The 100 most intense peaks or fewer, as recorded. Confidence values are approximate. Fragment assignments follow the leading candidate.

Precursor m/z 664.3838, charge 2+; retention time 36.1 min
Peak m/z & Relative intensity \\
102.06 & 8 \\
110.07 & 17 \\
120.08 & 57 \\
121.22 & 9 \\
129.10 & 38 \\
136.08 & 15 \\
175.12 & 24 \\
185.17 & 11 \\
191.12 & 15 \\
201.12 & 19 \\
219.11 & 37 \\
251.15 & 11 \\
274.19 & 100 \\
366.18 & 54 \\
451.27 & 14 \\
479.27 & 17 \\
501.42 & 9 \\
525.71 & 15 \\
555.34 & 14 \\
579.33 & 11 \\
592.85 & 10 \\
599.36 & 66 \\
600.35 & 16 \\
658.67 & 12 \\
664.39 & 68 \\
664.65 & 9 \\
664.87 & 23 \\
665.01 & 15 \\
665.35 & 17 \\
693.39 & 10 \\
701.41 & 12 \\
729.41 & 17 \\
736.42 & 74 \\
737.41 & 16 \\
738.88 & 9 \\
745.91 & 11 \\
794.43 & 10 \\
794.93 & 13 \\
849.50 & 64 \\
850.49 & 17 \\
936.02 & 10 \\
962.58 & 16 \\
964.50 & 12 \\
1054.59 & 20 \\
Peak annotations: 110.07 is H immonium; 120.08 is F immonium; 175.12 is y1; 191.12 is a2; 219.11 is b2; 274.19 is y2; 366.18 is b3; 451.27 is a4; 479.27 is b4; 555.34 is y9++; 599.36 is y5; 664.39 is precursor++; 701.41 is a6; 729.41 is b6; 736.42 is y6; 849.50 is y7; 962.58 is y8; 1054.59 is b9
Likeliest peptide: FAFIIHPLDVR
Assignment confidence: 99%
Explained intensity: 66%
Bond coverage: 7 of 10
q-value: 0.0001
Measured neutral mass: 1326.753 Da
Order not fixed by the main ion series: F1-A2, P7-D9

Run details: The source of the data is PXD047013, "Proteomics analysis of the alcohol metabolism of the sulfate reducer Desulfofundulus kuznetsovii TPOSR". This sample is of Desulfofundulus sp. TPOSR origin. Experimental condition: strain: TPOSR (DSM 110707); genome: GCF_011393055.1; material: cells; treatment: lactate (20 mM) as electron donor; time: mid-exponential phase. The protease here was trypsin. Acquisition details: instrument Orbitrap Exploris 480, fragmentation HCD.